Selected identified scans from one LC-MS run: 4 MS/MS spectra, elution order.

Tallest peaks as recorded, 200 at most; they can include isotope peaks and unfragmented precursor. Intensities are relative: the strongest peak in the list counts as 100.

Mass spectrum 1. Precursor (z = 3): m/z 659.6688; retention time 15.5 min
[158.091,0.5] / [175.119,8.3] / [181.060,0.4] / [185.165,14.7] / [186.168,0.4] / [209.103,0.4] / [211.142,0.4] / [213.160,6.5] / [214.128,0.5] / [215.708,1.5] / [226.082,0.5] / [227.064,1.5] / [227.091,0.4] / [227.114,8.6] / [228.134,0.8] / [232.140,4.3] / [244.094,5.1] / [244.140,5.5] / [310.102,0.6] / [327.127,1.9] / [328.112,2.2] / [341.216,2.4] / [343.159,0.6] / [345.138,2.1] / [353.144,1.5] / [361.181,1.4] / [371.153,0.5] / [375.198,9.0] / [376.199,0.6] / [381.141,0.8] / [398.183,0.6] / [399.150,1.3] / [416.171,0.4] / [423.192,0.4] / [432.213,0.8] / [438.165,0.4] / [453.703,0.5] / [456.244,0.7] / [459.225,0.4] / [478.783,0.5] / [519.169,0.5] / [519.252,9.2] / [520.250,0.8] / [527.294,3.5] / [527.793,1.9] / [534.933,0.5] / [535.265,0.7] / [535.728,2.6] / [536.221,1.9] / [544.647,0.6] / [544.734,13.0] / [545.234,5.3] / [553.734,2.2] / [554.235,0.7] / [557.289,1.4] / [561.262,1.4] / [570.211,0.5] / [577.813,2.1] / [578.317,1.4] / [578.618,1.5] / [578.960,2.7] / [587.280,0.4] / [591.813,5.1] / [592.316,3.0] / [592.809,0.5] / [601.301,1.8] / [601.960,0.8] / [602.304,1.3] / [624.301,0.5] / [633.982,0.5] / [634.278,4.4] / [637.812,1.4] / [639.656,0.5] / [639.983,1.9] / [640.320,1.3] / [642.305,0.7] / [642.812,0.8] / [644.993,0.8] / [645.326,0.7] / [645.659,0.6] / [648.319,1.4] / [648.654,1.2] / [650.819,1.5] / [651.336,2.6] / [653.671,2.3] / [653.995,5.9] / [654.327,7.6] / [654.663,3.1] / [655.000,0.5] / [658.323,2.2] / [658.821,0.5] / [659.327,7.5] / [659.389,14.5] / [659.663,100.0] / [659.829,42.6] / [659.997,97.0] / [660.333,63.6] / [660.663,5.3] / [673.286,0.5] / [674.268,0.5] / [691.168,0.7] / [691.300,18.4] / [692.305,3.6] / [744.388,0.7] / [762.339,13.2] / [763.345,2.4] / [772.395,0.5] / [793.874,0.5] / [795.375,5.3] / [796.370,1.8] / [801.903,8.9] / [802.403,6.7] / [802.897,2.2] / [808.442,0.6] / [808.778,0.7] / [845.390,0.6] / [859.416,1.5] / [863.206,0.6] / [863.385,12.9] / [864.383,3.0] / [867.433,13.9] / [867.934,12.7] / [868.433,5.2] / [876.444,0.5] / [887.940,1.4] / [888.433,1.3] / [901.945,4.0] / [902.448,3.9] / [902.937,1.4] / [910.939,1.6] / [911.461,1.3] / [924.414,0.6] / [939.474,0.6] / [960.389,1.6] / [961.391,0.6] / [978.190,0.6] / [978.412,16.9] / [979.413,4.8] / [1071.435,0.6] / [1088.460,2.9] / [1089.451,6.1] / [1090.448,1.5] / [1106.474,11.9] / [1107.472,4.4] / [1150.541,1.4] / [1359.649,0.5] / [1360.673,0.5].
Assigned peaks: 175.119 (y1 +R), 375.198 (y3 +AE), 561.262 (y5 +AD), 795.375 (y7 +PH), 924.414 (y8 +E), 867.433 (y15(2+)), 244.140 (b2 +SR), 527.294 (b9(2+)), 591.813 (b10(2+) +E), 744.388 (b13(2+) +PHA), 801.903 (b14(2+) +D), 901.945 (b16(2+) +AE), 158.091 (y1-NH3), 453.703 (y8-H2O(2+)), 227.114 (b2-NH3), 653.671 (prec-H2O(3+)), 653.995 (prec-NH3(3+)), 341.216 (internal-IIN), 376.199 (y3 iso1), 527.793 (b9(2+) iso1), 592.316 (b10(2+) iso1), 654.327 (prec-NH3(3+) iso1), 654.663 (prec-NH3(3+) iso2), 655.000 (prec-NH3(3+) iso3), 802.403 (b14(2+) iso1), 802.897 (b14(2+) iso2), 867.934 (y15(2+) iso1), 868.433 (y15(2+) iso2), 902.448 (b16(2+) iso1)
Best candidate: SRPIINTRDEPHADAER, good
Protein: Pup--protein ligase (pafA, Q0RLT2) | Neutral mass: 1975.985 Da

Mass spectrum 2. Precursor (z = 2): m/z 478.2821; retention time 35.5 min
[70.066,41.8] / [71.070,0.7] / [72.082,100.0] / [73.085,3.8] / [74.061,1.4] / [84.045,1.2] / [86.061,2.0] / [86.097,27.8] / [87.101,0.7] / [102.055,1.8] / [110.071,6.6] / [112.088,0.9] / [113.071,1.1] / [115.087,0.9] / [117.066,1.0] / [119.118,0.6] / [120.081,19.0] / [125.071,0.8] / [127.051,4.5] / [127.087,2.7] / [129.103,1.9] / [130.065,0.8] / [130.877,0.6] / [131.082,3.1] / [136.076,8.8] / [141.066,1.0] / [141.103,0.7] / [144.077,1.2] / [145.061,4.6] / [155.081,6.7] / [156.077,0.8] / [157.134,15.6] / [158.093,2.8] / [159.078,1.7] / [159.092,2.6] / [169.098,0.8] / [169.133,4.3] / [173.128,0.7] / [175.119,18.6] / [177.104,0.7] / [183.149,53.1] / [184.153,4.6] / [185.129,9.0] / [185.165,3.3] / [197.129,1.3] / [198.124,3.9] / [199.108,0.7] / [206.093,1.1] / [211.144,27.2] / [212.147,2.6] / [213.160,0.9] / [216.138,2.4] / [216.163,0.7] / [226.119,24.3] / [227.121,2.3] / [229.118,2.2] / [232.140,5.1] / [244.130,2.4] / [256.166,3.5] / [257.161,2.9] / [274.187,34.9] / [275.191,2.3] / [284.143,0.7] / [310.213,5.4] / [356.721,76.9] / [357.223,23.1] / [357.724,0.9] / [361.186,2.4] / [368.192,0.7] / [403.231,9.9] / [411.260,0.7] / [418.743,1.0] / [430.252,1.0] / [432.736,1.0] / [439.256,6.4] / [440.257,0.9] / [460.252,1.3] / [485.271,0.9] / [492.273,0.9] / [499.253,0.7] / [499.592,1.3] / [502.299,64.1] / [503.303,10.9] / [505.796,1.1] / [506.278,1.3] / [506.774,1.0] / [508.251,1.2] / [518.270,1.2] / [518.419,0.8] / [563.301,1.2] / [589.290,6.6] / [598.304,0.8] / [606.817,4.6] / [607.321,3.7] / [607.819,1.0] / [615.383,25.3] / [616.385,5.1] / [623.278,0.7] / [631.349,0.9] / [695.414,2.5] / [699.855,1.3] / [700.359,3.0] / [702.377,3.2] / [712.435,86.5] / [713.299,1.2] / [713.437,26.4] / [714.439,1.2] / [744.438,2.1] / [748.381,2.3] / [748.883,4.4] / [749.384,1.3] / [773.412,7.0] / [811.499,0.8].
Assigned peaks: 175.119 (y1 +R), 274.187 (y2 +V), 403.231 (y3 +E), 502.299 (y4 +V), 615.383 (y5 +I), 712.435 (y6 +P), 356.721 (y6(2+)), 811.499 (y7 +V), 145.061 (b2 +GS), 244.130 (b3 +V), 158.093 (y1-NH3), 257.161 (y2-NH3), 485.271 (y4-NH3), 695.414 (y6-NH3), 127.051 (b2-H2O), 226.119 (b3-H2O), 117.066 (a2), 169.133 (internal-VP-CO), 183.149 (internal-PI-CO), 185.165 (internal-IV-CO), 197.129 (internal-VP), 211.144 (internal-PI), 213.160 (internal-IV), 229.118 (internal-VE), 310.213 (internal-VPI), 439.256 (internal-PIVE), 70.066 (Imm-P), 72.082 (Imm-V), 84.045 (Imm-E-H2O), 86.097 (Imm-L/I), 102.055 (Imm-E), 112.088 (Imm-R-NH3), 71.070 (Imm-P iso1), 73.085 (Imm-V iso1), 87.101 (Imm-L/I iso1), 184.153 (internal-PI-CO iso1), 212.147 (internal-PI iso1), 227.121 (b3-H2O iso1), 275.191 (y2 iso1), 357.223 (y6(2+) iso1), 357.724 (y6(2+) iso2), 440.257 (internal-PIVE iso1), 503.303 (y4 iso1), 616.385 (y5 iso1), 713.437 (y6 iso1), 714.439 (y6 iso2)
Best candidate: GSVPIVEVR, firm
Protein: Uncharacterized protein (FRAAL6041, Q0RD09) | Neutral mass: 954.550 Da
Probable second peptide in the scan: ALAIEADVR (2+), giving 185.129 (b2), 256.166 (b3), 460.252 (y4), 589.290 (y5), 702.377 (y6), 773.412 (y7)

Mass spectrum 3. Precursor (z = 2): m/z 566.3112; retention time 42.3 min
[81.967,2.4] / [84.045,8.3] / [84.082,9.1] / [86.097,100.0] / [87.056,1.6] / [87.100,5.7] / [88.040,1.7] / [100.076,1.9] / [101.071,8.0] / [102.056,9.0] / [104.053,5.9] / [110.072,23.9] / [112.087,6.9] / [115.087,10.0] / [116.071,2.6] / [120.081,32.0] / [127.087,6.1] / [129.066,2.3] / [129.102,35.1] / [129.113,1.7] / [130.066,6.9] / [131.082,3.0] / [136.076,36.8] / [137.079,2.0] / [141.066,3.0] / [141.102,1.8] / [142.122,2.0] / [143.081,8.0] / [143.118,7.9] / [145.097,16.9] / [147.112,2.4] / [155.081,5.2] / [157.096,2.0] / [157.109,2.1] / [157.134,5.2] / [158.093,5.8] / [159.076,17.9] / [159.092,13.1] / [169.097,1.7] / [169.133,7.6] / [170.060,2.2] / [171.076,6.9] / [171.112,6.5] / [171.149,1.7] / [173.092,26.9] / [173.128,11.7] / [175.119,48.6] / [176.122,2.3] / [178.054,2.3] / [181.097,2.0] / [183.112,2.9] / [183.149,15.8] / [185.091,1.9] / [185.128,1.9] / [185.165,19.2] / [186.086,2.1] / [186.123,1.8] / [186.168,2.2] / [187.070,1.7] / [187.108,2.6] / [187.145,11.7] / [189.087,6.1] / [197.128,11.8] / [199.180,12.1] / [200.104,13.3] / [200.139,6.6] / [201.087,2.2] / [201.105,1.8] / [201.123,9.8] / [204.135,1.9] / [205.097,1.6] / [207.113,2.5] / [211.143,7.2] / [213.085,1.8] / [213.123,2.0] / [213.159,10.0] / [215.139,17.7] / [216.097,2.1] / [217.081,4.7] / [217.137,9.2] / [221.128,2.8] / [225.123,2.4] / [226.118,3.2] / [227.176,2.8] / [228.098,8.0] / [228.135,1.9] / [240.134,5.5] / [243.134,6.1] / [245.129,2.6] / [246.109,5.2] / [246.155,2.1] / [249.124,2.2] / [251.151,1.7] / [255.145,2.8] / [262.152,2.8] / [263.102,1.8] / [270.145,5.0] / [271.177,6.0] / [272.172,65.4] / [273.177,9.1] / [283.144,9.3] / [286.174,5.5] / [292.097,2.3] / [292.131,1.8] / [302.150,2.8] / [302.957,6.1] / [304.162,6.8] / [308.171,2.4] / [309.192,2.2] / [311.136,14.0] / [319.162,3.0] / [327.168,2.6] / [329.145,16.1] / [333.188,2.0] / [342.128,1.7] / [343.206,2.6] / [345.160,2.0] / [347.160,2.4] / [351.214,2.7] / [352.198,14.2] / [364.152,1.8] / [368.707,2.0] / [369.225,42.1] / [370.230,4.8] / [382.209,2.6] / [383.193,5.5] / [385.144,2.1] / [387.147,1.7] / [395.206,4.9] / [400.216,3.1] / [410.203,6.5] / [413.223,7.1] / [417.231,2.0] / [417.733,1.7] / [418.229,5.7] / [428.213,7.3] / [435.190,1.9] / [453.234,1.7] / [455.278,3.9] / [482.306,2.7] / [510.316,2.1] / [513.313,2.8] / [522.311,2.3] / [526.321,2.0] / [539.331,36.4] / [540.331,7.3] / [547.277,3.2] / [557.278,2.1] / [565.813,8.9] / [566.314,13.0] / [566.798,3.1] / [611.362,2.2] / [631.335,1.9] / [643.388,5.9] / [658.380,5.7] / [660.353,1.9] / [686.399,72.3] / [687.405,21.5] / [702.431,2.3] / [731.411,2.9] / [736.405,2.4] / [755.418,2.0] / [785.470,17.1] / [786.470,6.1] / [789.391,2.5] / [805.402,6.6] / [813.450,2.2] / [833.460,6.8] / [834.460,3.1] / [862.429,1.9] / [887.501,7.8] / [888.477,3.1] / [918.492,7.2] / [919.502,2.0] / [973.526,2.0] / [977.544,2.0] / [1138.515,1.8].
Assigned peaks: 175.119 (y1 +R), 272.172 (y2 +P), 369.225 (y3 +P), 482.306 (y4 +L), 539.331 (y5 +G), 686.399 (y6 +F), 785.470 (y7 +V), 159.076 (b2 +TG), 246.109 (b3 +S), 347.160 (b4 +T), 157.109 (y1-H2O), 158.093 (y1-NH3), 255.145 (y2-NH3), 351.214 (y3-H2O), 352.198 (y3-NH3), 141.066 (b2-H2O), 228.098 (b3-H2O), 329.145 (b4-H2O), 428.213 (b5-H2O), 131.082 (a2), 319.162 (a4), 566.314 (prec(2+)), 143.118 (internal-GL-CO), 171.076 (internal-ST-H2O), 171.112 (internal-GL), 173.128 (internal-TV-CO), 183.112 (internal-TV-H2O), 183.149 (internal-LP-CO), 189.087 (internal-ST), 201.123 (internal-TV), 205.097 (internal-FG), 211.143 (internal-LP), 86.097 (Imm-L/I), 112.087 (Imm-R-NH3), 120.081 (Imm-F), 129.113 (Imm-R), 87.100 (Imm-L/I iso1), 176.122 (y1 iso1), 273.177 (y2 iso1), 370.230 (y3 iso1), 540.331 (y5 iso1), 687.405 (y6 iso1), 786.470 (y7 iso1)
Best candidate: TGSTVFGLPPR, firm
Protein: 2-methylcitrate dehydratase 2 (prpD, Q0RFS8) | Neutral mass: 1130.608 Da

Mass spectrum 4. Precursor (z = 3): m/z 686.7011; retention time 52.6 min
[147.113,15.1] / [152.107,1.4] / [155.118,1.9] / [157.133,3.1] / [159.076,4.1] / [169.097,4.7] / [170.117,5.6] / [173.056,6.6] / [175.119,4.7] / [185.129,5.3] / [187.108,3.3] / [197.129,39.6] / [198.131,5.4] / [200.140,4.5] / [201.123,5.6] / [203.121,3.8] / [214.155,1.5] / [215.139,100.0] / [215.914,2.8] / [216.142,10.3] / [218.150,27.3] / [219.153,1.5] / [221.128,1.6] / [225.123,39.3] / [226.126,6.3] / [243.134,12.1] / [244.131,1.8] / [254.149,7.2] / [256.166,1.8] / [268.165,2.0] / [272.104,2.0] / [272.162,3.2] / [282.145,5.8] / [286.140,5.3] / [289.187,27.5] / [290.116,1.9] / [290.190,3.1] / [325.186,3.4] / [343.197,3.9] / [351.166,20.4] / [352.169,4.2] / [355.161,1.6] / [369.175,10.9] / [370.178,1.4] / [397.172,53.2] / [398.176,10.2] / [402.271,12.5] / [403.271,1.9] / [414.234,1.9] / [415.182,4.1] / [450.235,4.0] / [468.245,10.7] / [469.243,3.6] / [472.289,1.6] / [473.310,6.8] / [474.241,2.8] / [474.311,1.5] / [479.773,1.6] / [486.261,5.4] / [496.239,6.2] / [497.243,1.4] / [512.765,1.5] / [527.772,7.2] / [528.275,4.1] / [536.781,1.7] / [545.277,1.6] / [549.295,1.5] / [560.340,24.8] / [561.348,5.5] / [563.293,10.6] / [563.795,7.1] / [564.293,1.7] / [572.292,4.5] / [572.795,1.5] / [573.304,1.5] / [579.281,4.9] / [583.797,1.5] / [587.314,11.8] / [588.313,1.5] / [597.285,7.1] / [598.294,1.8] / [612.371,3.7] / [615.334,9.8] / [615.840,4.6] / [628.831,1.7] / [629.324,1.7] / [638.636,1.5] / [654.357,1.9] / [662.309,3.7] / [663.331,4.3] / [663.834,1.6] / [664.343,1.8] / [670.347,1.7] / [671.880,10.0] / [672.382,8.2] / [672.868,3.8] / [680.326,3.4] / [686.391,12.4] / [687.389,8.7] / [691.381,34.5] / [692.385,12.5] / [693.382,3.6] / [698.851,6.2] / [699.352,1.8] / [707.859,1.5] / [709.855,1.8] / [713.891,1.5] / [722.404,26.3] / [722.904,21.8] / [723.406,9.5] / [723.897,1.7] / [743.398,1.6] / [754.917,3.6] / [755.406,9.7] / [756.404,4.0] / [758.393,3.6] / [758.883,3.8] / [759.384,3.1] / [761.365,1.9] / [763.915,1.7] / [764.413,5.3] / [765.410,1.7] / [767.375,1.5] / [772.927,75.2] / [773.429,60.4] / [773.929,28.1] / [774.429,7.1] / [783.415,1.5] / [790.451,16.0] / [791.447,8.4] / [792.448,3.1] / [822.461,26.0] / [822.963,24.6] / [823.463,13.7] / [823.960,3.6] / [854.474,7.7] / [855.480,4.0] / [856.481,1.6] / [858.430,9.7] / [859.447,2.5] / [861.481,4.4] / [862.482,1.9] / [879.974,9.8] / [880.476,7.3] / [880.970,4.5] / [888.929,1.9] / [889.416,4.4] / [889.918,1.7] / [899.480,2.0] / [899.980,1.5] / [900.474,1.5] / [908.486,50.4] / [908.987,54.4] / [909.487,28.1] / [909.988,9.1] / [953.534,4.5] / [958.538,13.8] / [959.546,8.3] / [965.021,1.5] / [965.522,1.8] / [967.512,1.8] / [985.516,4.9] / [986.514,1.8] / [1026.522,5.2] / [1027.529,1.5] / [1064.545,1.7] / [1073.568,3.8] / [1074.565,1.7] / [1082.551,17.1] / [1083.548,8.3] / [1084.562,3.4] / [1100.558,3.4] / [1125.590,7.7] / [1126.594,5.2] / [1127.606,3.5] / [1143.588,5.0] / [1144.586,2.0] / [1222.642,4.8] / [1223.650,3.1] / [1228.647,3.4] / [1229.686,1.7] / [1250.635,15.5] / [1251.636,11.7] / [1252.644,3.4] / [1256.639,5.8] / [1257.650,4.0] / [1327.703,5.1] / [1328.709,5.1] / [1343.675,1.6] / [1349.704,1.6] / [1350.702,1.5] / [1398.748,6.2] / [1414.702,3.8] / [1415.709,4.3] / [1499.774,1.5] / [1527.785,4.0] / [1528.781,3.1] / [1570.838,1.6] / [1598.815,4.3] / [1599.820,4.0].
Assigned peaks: 147.113 (y1 +K), 218.150 (y2 +A), 289.187 (y3 +A), 402.271 (y4 +L), 473.310 (y5 +A), 560.340 (y6 +S), 691.381 (y7 +M), 790.451 (y8 +V), 861.481 (y9 +A), 958.538 (y10 +P), 479.773 (y10(2+)), 1073.568 (y11 +D), 615.334 (y12(2+) +R), 671.880 (y13(2+) +L), 722.404 (y14(2+) +T), 772.927 (y15(2+) +T), 822.461 (y16(2+) +V), 879.974 (y17(2+) +D), 908.486 (y18(2+) +G), 965.021 (y19(2+) +L), 243.134 (b2 +EL), 415.182 (b4 +GD), 1100.558 (b10), 200.140 (y2-H2O), 201.123 (y2-NH3), 713.891 (y14-NH3(2+)), 763.915 (y15-H2O(2+)), 764.413 (y15-NH3(2+)), 899.480 (y18-H2O(2+)), 225.123 (b2-H2O), 282.145 (b3-H2O), 397.172 (b4-H2O), 496.239 (b5-H2O), 597.285 (b6-H2O), 967.512 (b9-H2O), 1082.551 (b10-H2O), 1250.635 (b12-H2O), 1349.704 (b13-H2O), 215.139 (a2), 272.162 (a3), 157.133 (internal-AL-CO), 159.076 (internal-SA), 169.097 (internal-PA), 173.056 (internal-GD), 185.129 (internal-AL), 256.166 (internal-ALA), 268.165 (internal-PAV), 272.104 (internal-MSA-H2O), 286.140 (internal-LGD), 290.116 (internal-MSA), 343.197 (internal-SALA), 472.289 (internal-TTLR), 216.142 (a2 iso1), 219.153 (y2 iso1), 226.126 (b2-H2O iso1), 290.190 (y3 iso1), 398.176 (b4-H2O iso1), 403.271 (y4 iso1), 474.311 (y5 iso1), 497.243 (b5-H2O iso1), 561.348 (y6 iso1), 598.294 (b6-H2O iso1), 615.840 (y12(2+) iso1), 672.382 (y13(2+) iso1), 692.385 (y7 iso1), 693.382 (y7 iso2), 722.904 (y14(2+) iso1), 723.406 (y14(2+) iso2), 773.429 (y15(2+) iso1), 773.929 (y15(2+) iso2), 774.429 (y15(2+) iso3), 822.963 (y16(2+) iso1), 823.463 (y16(2+) iso2), 823.960 (y16(2+) iso3), 862.482 (y9 iso1), 880.476 (y17(2+) iso1), 880.970 (y17(2+) iso2), 899.980 (y18-H2O(2+) iso1), 900.474 (y18-H2O(2+) iso2), 908.987 (y18(2+) iso1), 909.487 (y18(2+) iso2), 909.988 (y18(2+) iso3), 959.546 (y10 iso1), 965.522 (y19(2+) iso1), 1074.565 (y11 iso1), 1083.548 (b10-H2O iso1), 1251.636 (b12-H2O iso1), 1252.644 (b12-H2O iso2), 1350.702 (b13-H2O iso1)
Best candidate: ELGDVTTLRDPAVMSALAAK, firm
Protein: Acetate--CoA ligase (acs, Q0RDF8) | Neutral mass: 2057.081 Da

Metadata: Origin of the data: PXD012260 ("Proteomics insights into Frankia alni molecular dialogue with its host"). The sample originates from Frankia alni ACN14a. Proteomic profiling of the nitrogen-fixing actinobacterium Frankia alni ACN14a to define proteins involved in its molecular dialogue with its actinorhizal plant host. The sample: strain: ACN14a. Enzyme: trypsin. Measurements were performed with Q Exactive as the instrument.